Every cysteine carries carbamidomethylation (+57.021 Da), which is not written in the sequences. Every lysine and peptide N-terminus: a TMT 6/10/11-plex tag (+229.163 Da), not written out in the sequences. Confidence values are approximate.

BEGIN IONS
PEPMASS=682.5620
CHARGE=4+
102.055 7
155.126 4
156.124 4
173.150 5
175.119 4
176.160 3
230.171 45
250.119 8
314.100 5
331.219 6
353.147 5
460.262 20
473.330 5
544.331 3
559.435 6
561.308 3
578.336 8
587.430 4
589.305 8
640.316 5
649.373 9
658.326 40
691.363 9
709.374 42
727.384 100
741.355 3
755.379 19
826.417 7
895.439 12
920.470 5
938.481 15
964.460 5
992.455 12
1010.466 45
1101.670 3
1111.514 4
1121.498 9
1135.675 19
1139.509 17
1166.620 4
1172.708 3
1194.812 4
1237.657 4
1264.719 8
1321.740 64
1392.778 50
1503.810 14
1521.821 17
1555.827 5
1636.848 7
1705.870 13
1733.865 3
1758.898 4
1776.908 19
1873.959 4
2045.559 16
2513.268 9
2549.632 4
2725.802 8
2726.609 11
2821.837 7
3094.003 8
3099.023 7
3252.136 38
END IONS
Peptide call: TEES(ph)PAS(ph)DEAGEKEAKSD, 0.99
Modifications: phosphorylation on S4 and phosphorylation on S7
Molecular formula: C98[13C]12H180N23[15N]3O49P2
Error: +0.3 ppm
Backbone bonds with an ion: 11 of 17
Protein match: Non-histone chromosomal protein HMG-14 (HMGN1, P05114)
Location: 83-100
Taxon: Homo sapiens
Peak assignments:
578.336 y3
649.373 y4
1135.675 y6
1264.719 y7
1321.740 y8
1392.778 y9
1521.821 y10
1636.848 y11
331.219 b1
460.262 b2
589.305 b3
1503.810 y10-H2O
1705.870 y12-H3PO4
1776.908 y13-H3PO4
1873.959 y14-H3PO4
658.326 b4-H3PO4
755.379 b5-H3PO4
826.417 b6-H3PO4
561.308 a3
544.331 internal-GEK
102.055 immonium E
230.171 intact tag

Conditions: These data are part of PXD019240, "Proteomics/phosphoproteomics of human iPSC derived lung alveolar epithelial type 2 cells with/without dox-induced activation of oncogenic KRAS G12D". Sample from Homo sapiens. The sample: strain: iPSC line with NKX2-1 GFP and SFTPC tdTomato reporters; material: iPSC-derived alveolar epithelial type 2 cells; genotype: doxycycline-inducible KRAS G12D in AAVS1; extract: phosphopeptide enrichment; tmt mix: doxycycline vs vehicle. The digest was prepared with trypsin. The measurements were made on Q Exactive HF-X. These are deconvoluted peaks, so an ion of higher charge, the precursor included, can appear at its 1+ m/z.